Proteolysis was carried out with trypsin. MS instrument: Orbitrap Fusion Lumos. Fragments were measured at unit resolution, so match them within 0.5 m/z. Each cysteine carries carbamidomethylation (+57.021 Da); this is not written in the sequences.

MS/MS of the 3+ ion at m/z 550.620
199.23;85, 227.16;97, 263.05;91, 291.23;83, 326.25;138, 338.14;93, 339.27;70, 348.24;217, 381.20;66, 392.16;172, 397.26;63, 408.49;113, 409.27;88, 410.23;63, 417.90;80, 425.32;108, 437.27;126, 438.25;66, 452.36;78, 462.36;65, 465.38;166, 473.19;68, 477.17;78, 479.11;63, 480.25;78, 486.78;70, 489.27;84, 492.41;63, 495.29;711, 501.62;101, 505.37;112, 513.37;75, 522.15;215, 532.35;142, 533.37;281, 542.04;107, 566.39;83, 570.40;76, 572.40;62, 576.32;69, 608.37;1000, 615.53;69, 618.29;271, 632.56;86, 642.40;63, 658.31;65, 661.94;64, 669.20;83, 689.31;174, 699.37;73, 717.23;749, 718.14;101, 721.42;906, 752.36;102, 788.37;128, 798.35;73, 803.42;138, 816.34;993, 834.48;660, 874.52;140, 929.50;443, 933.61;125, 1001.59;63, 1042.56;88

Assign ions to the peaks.
y3 +SGK (291.23), y4 +G (348.24), y5 +F (495.29), y6 +L (608.37), y7 +L (721.42), y8 +I (834.48), y8^2+ (417.90), y9 +V (933.61), b2 +M(ox)D (263.05), b3 +E (392.16), b4 +P (489.27), b5 +E (618.29), b6 +V (717.23), b7 +V (816.34), b8 +I (929.50), b8^2+ (465.38), b9 +L (1042.56), y11-H2O^2+ (572.40), b6-H2O (699.37), b7-H2O (798.35), a6 (689.31), b14^2+ or y14^2+ (752.36), b6 13C (718.14)

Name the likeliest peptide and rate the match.
M(ox)DEPEVVILLFGSGK
P(correct): 0.99

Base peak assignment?
The peak at m/z 608.37 is the ion y6, which here means the last 6 residues (LFGSGK), charge 1+.

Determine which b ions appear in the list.
b2, b3, b4, b5, b6, b7, b8 and b9.

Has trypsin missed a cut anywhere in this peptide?
Zero missed sites.